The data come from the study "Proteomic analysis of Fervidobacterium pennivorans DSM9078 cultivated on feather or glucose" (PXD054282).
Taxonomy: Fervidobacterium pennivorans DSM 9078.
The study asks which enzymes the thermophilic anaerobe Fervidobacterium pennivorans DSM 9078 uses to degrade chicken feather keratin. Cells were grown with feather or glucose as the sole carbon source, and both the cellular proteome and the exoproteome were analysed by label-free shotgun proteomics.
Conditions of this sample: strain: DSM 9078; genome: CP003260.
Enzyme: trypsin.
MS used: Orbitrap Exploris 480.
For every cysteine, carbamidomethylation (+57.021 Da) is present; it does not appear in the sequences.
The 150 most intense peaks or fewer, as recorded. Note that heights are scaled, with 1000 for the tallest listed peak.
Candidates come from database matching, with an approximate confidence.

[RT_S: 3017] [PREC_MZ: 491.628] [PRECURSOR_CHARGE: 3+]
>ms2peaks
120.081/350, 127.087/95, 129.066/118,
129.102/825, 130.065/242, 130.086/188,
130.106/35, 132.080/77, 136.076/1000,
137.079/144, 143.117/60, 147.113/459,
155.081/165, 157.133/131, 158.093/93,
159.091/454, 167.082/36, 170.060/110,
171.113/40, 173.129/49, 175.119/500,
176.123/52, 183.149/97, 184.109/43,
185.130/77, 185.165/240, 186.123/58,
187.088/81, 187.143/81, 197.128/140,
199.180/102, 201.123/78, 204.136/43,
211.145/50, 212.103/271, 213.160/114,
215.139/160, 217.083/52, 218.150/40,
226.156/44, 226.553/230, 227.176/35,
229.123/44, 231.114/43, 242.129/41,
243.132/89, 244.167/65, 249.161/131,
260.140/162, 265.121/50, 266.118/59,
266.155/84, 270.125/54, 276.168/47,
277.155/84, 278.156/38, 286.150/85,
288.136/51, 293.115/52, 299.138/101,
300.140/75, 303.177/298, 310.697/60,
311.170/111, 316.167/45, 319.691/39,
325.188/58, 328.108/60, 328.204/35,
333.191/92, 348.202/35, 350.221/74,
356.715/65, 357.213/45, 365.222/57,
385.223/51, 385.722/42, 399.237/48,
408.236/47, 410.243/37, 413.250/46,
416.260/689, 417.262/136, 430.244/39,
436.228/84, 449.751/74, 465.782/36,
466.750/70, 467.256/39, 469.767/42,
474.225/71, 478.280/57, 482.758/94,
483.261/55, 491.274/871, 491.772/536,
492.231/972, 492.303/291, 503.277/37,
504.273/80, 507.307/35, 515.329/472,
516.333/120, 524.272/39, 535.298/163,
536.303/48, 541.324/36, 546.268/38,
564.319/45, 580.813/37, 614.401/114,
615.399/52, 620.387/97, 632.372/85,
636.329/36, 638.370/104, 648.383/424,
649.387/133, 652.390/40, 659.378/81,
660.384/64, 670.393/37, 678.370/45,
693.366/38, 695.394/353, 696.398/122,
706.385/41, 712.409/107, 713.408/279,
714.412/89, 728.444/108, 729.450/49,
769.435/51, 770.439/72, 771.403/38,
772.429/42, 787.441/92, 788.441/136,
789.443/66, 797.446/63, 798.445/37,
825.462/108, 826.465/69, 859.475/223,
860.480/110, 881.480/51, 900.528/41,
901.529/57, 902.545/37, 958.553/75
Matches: {"LVHQGIPNVVIGAR": "near certain, 99%"}
Mods: none
Elemental formula: C66H113N21O17
Monoisotopic mass: 1471.8623 Da
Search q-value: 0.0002
Source protein: Transcriptional regulator (Ferpe_1228, H9UCS3)
Position in protein: 140-153
Peak identities:
ion	m/z
y4+	416.260
y1+	175.119
y5+	515.329
b6+	648.383
y3+	303.177
a2+	185.165
b8+	859.475
b5+	535.298
y4+ isotope	417.262
b6+ isotope	649.387
y5+ isotope	516.333
b2+	213.160
y6+	614.401
int PNV	311.170
b8+ isotope	860.480
y7+	728.444
a6+	620.387
y1-NH3+	158.093
y3-NH3+	286.150
int HQGI	436.228
b9+	958.553
b3+	350.221
int IPN	325.188
b4+	478.280
y1+ isotope	176.123
y6+ isotope	615.399
y7+ isotope	729.450
b5+ isotope	536.303
y4-NH3+	399.237
y8++	413.250
b8++	430.244
int PNVV	410.243
a5+	507.307